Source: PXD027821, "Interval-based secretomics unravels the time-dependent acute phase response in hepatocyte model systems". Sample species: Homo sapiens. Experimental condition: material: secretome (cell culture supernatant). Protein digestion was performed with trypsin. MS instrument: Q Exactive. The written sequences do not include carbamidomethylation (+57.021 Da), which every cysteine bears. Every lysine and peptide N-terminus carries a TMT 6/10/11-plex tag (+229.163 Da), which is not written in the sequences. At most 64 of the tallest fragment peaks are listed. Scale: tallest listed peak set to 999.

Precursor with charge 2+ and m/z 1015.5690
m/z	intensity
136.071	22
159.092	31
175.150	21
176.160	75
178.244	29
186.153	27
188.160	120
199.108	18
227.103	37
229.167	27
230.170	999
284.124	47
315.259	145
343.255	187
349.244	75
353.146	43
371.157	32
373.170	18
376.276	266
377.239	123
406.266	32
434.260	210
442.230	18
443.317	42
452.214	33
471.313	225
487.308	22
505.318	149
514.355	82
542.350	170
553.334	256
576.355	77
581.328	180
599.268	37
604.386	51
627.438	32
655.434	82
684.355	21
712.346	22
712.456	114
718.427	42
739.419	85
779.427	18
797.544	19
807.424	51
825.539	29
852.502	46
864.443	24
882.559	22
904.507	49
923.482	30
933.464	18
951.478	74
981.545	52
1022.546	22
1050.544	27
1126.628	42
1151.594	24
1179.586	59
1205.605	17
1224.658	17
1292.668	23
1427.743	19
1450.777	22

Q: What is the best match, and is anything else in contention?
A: IQALGLGEDWNVEK
P(correct): 0.99

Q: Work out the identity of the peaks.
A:
mz,ion
159.092,imm W
230.170,whole tag
315.259,a1
343.255,b1
376.276,y1
443.317,a2
471.313,b2
487.308,y2-H2O
505.318,y2
514.355,a3
542.350,b3
604.386,y3
627.438,a4
655.434,b4
712.456,b5
718.427,y4
797.544,a6
825.539,b6
882.559,b7
904.507,y5
1126.628,b9
1205.605,y8

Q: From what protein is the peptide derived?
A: Procollagen-lysine,2-oxoglutarate 5-dioxygenase 1 (PLOD1, Q02809), residues 55 to 68.

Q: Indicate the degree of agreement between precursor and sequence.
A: Calc. m/z 1015.5698, error -0.8 ppm.

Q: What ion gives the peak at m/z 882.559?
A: The peak at m/z 882.559 is b7: the first 7 residues (IQALGLG), charge 1+.